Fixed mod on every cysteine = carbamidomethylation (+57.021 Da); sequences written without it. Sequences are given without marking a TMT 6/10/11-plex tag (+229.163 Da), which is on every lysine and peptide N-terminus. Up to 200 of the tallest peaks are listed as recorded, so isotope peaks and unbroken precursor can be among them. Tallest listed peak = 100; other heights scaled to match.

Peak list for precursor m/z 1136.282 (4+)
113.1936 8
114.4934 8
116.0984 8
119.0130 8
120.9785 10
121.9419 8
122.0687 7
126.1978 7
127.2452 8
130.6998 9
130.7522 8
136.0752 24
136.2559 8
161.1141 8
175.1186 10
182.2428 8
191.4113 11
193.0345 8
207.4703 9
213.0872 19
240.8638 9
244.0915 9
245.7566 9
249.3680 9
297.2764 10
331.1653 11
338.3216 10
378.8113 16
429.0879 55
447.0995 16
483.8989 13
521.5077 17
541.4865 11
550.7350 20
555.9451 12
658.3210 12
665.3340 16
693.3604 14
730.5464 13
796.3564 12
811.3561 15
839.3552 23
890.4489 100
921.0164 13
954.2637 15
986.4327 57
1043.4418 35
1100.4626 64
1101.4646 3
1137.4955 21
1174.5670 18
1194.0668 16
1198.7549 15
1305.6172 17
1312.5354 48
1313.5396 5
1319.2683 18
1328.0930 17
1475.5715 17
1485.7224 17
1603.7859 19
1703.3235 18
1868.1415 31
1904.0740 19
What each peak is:
y1	175.1186
y6	665.3340
y8	890.4489
y14	1603.7859
b5	839.3552
b6	986.4327
b7	1043.4418
b8	1100.4626
b10	1312.5354
a5	811.3561
Y immonium	136.0752
b8 isotope	1101.4646
b10 isotope	1313.5396
Best candidate: TTSCCFGGPDYSELYVTSASLGLDQSELQQQPQAGNTFR 60%; else something else 40%

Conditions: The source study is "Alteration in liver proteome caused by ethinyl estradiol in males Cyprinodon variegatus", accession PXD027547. Organism of origin: Cyprinodon variegatus. Sample details: run type: fraction series; material: liver; sex: male; TMT mix: 5 ethinyl estradiol 100 ng/L pools and 5 solvent control (DMSO) pools; time: 7 days exposure. Proteins were proteolysed with trypsin. Mass spectrometer used: LTQ Orbitrap Elite.